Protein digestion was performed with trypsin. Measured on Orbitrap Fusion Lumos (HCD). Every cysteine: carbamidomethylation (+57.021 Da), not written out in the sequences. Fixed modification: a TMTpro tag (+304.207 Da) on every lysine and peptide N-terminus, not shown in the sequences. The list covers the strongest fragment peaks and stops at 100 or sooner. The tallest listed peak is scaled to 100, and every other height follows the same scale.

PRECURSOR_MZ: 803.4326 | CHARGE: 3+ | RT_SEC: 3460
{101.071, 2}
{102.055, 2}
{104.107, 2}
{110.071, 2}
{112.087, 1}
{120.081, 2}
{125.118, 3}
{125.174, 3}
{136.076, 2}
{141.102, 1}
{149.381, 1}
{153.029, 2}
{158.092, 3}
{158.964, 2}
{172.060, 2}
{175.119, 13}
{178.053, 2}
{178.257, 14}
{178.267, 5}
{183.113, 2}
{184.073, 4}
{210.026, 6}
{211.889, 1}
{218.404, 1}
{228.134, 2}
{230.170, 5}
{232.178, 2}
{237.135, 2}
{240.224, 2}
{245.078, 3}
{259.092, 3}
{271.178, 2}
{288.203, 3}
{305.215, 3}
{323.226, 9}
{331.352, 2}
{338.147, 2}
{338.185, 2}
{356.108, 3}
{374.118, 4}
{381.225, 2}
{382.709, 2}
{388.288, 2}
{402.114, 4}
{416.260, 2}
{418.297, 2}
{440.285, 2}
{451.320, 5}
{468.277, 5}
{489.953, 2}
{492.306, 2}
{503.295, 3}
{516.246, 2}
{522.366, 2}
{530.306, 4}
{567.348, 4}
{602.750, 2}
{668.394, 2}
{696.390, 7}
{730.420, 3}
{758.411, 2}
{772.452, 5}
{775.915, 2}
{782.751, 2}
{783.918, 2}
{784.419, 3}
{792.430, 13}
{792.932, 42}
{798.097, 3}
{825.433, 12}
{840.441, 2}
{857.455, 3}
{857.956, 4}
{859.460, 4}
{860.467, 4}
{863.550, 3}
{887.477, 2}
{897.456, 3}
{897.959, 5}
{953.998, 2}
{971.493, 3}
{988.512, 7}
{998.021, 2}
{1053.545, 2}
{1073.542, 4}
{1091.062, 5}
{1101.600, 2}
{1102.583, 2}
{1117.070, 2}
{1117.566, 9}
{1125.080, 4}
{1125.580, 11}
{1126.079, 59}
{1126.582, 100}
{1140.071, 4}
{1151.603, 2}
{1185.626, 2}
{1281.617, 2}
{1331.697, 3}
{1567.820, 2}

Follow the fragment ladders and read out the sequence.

The precursor ion at m/z 803.4326 carries charge 3+, so its neutral mass is 2407.276 Da.

Here is the y series, read from the C-terminus and starting from water plus a proton (19.018):
y1 175.119: +156.101 = R
y2 288.203: +113.084 = L/I
y3 416.260: +128.057 = Q
y4 503.295: +87.035 = S
y6 730.420: +227.125 = a gap that fits A + R, or L/I + N, or Q + V (order open)
y7 859.460: +129.040 = E
y8 988.512: +129.052 = E
y9 1101.600: +113.088 = L/I
How far from the last y ion to MH+? 1306.68 = a stretch of undetermined residues

Beginning at a proton (1.007), read the b ions from the N-terminus:
b1 468.277: +467.270 = Y with the terminal +304.21
b2 567.348: +99.071 = V
b3 696.390: +129.042 = E
b4 825.433: +129.043 = E

Given the precursor mass, the b ion at 825.433 and the y ion at 1101.600 break bonds that are 482.26 apart: a stretch of undetermined residues

What the steps support is YVEE[482.26]LEE[227.125]SQLR; they leave the rest open. Leu and Ile weigh the same, so both are written L.

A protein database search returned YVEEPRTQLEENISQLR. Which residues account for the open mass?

482.26 = PRTQ (calculated 482.260)
227.125 = NI (calculated 227.127)
Total: 2407.267 Da calculated, 2407.276 Da from the precursor.

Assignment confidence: 99%
Peak annotations: 101.071 = immonium Q | 102.055 = immonium E | 112.087 = immonium R-NH3 | 136.076 = immonium Y | 158.092 = y1-NH3 | 175.119 = y1 | 271.178 = y2-NH3 | 288.203 = y2 | 305.215 = tag ion | 416.260 = y3 | 440.285 = a1 | 468.277 = b1 | 503.295 = y4 | 567.348 = b2 | 668.394 = a3 | 696.390 = b3 | 730.420 = y6 | 783.918 = y13-NH3^2 | 784.419 = y13-NH3^2 M+1 | 792.430 = y13^2 | 825.433 = b4 | 859.460 = y7 | 860.467 = y7 M+1 | 971.493 = y8-NH3 | 988.512 = y8 | 1101.600 = y9